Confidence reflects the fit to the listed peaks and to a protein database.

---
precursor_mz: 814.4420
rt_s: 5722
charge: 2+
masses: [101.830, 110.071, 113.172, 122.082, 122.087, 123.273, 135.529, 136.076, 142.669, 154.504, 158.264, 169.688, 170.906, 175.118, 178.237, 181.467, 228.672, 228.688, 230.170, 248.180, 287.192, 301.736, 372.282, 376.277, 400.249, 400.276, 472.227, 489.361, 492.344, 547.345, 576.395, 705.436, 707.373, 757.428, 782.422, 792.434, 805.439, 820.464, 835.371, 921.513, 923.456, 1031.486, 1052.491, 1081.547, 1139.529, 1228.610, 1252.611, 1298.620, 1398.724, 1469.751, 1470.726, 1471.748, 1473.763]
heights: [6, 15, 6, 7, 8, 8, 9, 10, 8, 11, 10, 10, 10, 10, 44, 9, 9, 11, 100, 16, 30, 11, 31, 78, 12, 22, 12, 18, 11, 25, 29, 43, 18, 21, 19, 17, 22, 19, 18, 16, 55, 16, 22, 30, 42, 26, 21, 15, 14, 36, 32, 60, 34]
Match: (+229.16)-GIFC(+57.02)TDESIK(+229.16) (confidence 99%)
Modifications: a TMT 6/10/11-plex tag on the N-terminus, carbamidomethylation on C4 and a TMT 6/10/11-plex tag on K10 | Molecular formula: C66[13C]8H120N14[15N]2O22S | Monoisotopic mass: 1626.8693 Da | Precursor mass error: +0.1 ppm | Intensity explained: 54% | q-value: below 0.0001 | Protein match: Phospholipid phosphatase 1 (PLPP1, A0ABI7Z921) | Taxon: Felis catus | Measured neutral mass: 1626.869 Da | Stretches of unproven order: none
Identified fragments:
ion	m/z
intact tag	230.170
b1	287.192
a2	372.282
y1	376.277
b2	400.276
y2	489.361
b3	547.345
y3	576.395
y4	705.436
b4	707.373
precursor-18^2+	805.439
y5	820.464
y6	921.513
b6	923.456
b7	1052.491
y7	1081.547
b8	1139.529
y8	1228.610
b9	1252.611

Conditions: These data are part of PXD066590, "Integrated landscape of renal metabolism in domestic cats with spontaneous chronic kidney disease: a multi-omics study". Taxonomy: Felis catus. Conditions of this sample: material: kidney medulla. Digestion was done with trypsin. Tandem mass spectra were obtained on Orbitrap Fusion Lumos.